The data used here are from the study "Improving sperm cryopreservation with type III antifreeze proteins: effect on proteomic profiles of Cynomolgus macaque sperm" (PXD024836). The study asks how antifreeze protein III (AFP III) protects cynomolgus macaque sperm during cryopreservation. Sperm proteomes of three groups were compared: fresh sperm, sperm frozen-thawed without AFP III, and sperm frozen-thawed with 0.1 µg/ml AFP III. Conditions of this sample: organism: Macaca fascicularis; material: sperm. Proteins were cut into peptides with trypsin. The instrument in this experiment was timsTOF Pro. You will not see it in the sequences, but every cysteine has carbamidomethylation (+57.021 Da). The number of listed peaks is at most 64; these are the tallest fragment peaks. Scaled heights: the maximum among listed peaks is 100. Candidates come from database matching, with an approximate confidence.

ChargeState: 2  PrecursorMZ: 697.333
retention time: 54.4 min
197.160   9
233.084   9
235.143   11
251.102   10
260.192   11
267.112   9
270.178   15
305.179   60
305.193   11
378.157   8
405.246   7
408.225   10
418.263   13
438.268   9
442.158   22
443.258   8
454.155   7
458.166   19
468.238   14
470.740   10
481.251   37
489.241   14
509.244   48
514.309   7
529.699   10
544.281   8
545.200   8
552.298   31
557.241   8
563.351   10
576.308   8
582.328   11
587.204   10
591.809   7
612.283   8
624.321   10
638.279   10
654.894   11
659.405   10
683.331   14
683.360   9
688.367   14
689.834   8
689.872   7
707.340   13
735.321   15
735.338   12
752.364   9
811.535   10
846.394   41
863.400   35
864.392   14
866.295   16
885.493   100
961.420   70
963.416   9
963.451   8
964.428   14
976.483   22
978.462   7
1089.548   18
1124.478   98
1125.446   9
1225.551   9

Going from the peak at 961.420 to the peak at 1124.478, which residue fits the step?
The spacing of 163.058 matches tyrosine (Y), whose residue mass is 163.063.

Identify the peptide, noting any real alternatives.
GLVYDYMYELK
Match confidence: 99%
Not ruled out: none found

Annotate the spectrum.
260.192 = y2; 270.178 = b3; 442.158 = int YDY; 458.166 = int YMY; 552.298 = y4; 587.204 = int YMYE; 612.283 = y9++; 683.331 = y5; 846.394 = y6; 961.420 = y7; 1124.478 = y8

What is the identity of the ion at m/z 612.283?
Peak at m/z 612.283, assigned y9++: the last 9 residues (VYDYMYELK), charge 2+.